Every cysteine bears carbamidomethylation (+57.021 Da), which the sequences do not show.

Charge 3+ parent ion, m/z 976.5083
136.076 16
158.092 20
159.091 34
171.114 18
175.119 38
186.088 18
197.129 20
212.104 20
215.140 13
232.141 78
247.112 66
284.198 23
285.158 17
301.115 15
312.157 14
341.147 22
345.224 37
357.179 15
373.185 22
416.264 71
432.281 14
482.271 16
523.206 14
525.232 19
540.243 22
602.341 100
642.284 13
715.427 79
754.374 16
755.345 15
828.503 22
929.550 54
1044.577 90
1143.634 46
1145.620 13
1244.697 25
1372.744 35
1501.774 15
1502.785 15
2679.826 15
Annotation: y1 = 175.12 | y2 = 232.14 | y3 = 345.22 | y4 = 416.26 | y5 = 602.34 | y6 = 715.43 | y7 = 828.50 | y8 = 929.55 | y9 = 1044.58 | y10 = 1143.63 | y11 = 1244.70 | y12 = 1372.74 | y13 = 1501.77 | b2 = 186.09 | b3 = 301.12 | b6-H2O = 540.24 | b7-NH3 = 642.28 | b8-H2O = 754.37 | b8-NH3 = 755.35 | a2 = 158.09 | internal GL = 171.11 | internal LT-H2O = 197.13 | internal LT = 215.14 | internal NGL = 285.16 | internal LEN = 357.18 | immonium W = 159.09 | y13 isotope = 1502.79
Proposed peptide: NADGSLTLQLENGLEQTVDTLIWAIGR
Estimated confidence: near certain
Runners-up: -
PTMs: none
Molecular formula: C127H207N35O44
Monoisotopic mass: 2926.5036 Da
Bond coverage: 15 of 26
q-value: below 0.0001
Protein: Glutathione reductase (gor, B4EZ75)

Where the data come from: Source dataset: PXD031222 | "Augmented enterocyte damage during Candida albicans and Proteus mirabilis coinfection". Organisms in this study: Candida albicans and Proteus mirabilis HI4320. Sample conditions: strain: HI4320; medium: KBM cell culture medium; treatment: none (unconditioned medium); time: 5 h. The proteins were cleaved with trypsin. Spectra from Q Exactive HF.